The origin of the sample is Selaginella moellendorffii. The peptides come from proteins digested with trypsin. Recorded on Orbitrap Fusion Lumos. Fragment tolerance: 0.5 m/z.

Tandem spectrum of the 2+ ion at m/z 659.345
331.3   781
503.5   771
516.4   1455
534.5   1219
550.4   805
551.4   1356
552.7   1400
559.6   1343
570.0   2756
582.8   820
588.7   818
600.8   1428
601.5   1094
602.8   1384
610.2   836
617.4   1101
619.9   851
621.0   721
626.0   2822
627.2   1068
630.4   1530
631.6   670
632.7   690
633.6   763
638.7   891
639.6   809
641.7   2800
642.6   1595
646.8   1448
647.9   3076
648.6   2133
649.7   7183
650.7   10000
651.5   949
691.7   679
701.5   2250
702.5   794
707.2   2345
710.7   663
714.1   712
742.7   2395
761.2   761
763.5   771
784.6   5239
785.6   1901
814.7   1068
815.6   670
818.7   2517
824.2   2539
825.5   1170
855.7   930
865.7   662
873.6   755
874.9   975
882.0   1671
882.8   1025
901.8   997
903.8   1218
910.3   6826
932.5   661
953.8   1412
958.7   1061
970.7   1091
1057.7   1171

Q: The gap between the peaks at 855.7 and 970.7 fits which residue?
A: A gap of 115.0 fits aspartate (D), residue mass 115.0.

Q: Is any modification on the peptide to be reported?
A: Yes, namely oxidation on M3.

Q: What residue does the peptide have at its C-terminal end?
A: Arginine, written R.

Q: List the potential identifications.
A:
1. ISM(+15.99)DAPALQISR [99%]

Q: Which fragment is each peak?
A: 503.5 -> y4, 784.6 -> y7 +PAL, 855.7 -> y8 +A, 970.7 -> y9 +D, 602.8 -> y11^2 +SM(+15.99), 650.7 -> precursor-18^2, 785.6 -> y7 13C

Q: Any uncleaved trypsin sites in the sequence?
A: No site was missed.

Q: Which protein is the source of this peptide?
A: Enoyl reductase (ER) domain-containing protein (SELMODRAFT_168073, D8R5J7), residues 619 to 630 (other genes whose proteins hold it: 1).

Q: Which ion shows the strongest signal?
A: The annotation at m/z 650.7 is precursor-18^2, which stands for the whole peptide after loss of water.